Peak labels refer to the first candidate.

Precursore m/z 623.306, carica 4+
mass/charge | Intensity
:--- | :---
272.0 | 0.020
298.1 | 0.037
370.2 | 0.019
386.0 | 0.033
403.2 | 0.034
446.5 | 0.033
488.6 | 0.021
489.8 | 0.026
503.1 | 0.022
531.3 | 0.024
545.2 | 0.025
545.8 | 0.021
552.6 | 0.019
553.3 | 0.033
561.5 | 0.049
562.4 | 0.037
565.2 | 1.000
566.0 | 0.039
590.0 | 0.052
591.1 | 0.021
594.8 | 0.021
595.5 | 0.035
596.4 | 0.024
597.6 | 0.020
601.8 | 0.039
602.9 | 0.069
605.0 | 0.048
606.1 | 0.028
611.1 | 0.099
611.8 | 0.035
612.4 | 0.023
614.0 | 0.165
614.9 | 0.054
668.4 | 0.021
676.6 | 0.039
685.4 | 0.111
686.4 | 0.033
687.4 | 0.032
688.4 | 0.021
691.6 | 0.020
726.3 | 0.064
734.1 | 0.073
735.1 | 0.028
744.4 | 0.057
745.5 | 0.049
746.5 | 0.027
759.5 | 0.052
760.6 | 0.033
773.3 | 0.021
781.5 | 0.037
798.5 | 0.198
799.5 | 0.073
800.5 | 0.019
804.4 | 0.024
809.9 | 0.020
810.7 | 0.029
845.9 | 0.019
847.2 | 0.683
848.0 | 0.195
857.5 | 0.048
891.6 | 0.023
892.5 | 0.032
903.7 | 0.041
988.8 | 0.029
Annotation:
847.2 y13 2+
565.2 y13 3+
685.4 b6
798.5 b7 or y12 2+
686.4 b6 isotope
Sequences that fit:
- WKAEGLLPEDYVHEDRVYDR [99%]
Modifications: none
Elemental formula: C112H164N30O35
Source protein: Uncharacterized protein (Tb06.4M18.330, Q584U8)
Residues: 346-365
Stretches of unproven order: W1-L6, P8-R20

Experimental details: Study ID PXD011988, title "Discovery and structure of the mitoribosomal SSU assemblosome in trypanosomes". Origin (species): Trypanosoma brucei brucei TREU927. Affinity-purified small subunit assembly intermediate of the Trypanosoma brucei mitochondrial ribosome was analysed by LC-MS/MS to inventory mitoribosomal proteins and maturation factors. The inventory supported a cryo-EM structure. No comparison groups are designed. Recorded for this sample: strain: TREU927; material: affinity-purified mitoribosomal small subunit assembly intermediate. The proteins underwent trypsin digestion. Data acquired on LTQ Orbitrap Elite. Expect fragment mass errors of up to 0.5 m/z.